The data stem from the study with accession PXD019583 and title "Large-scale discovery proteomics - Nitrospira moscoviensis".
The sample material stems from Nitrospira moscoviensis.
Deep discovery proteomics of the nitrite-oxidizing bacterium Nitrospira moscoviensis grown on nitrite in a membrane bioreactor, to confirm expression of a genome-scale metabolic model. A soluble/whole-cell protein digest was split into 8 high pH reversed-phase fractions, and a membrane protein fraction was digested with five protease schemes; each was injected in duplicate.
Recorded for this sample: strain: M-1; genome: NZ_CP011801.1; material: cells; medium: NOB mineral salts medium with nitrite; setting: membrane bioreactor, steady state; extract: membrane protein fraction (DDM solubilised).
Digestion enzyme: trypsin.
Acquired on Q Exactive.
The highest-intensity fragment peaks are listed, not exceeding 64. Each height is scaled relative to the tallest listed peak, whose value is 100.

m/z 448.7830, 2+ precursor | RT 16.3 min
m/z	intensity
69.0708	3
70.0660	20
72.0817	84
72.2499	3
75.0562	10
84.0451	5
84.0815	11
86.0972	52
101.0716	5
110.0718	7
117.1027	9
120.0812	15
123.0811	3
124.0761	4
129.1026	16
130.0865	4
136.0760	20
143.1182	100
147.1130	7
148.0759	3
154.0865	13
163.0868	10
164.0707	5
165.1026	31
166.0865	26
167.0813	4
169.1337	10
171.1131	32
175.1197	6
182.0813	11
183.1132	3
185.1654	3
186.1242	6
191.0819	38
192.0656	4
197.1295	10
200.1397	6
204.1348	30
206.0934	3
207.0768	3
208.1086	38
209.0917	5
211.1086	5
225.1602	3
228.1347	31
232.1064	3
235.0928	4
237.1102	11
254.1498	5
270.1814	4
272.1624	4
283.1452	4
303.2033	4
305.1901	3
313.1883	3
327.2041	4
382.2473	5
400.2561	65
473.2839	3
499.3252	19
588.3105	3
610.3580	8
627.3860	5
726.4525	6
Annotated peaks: y(1) +K = 147.1130, y(2) +G = 204.1348, y(3) +V = 303.2033, y(4) +P = 400.2561, y(5) +V = 499.3252, y(6) +Q = 627.3860, y(7) +V = 726.4525, b(2) +GI = 171.1131, b(3) +V = 270.1814, y(1)-H2O = 129.1026, y(1)-NH3 = 130.0865, y(2)-H2O = 186.1242, y(4)-H2O = 382.2473, y(6)-NH3 = 610.3580, a(2) = 143.1182, internal VP-CO = 169.1337, internal VP = 197.1295, internal VQ-CO = 200.1397, internal VQ = 228.1347, internal PVG = 254.1498, internal VQV = 327.2041, imm P = 70.0660, imm V = 72.0817, imm Q-NH3 = 84.0451, imm K-NH3 = 84.0815, imm L/I = 86.0972, imm Q = 101.0716
Interpretation: GIVQVPVGK, 99%
Mods: none; Theoretical neutral mass: 895.5491 Da; Mass error: +2.6 ppm; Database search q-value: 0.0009; Cleavage: one end was not made by the enzyme; Order not shown by the fragments: G1-I2